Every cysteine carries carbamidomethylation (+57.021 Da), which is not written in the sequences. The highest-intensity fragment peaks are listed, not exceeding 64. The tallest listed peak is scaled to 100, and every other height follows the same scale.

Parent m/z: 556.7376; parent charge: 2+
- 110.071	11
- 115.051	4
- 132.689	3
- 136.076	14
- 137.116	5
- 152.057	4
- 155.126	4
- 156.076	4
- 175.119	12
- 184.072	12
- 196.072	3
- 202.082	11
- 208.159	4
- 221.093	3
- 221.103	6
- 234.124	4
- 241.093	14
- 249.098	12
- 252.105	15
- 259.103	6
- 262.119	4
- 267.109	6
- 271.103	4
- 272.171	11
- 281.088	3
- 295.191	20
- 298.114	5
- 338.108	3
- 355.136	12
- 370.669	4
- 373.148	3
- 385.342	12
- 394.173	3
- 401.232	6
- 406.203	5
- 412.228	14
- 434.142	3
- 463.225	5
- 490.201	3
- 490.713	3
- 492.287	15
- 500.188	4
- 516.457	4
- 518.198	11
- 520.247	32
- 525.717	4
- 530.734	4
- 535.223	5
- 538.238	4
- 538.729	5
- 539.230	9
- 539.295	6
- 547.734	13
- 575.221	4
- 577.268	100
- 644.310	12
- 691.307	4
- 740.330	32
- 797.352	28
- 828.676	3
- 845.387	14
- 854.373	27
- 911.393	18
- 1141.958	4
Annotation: 115.051 -> b_2, 136.076 -> Imm-Y, 175.119 -> y_1, 184.072 -> b_3-H2O, 202.082 -> b_3, 221.093 -> int GY, 241.093 -> b_4-H2O, 259.103 -> b_4, 298.114 -> b_5-H2O, 355.136 -> b_6-H2O, 370.669 -> y_8++, 373.148 -> b_6, 406.203 -> y_4, 463.225 -> y_5, 490.713 -> y_12-H2O++, 518.198 -> b_7-H2O, 520.247 -> y_6, 547.734 -> prec-H2O++, 575.221 -> b_8-H2O, 577.268 -> y_7, 740.330 -> y_8, 797.352 -> y_9, 854.373 -> y_10, 911.393 -> y_11
Suggested sequence: GGSGGGYGGGSGSR
ID confidence: 99%
Formula: C42H65N17O19
Matched intensity: 59%
Cleavages seen: 10 of 13
Protein match: Keratin, type I cytoskeletal 9 (KRT9, P35527)
Order not shown by the fragments: S11-S13

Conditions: The specimen is from Homo sapiens. Sample details: strain: Kit225; material: T-cells; silac mix: unstimulated (light), IL-2 5 min (medium), IL-15 5 min (heavy); method: triple SILAC, Q Exactive; extract: phosphotyrosine immunoprecipitation. Precursors were fragmented using HCD.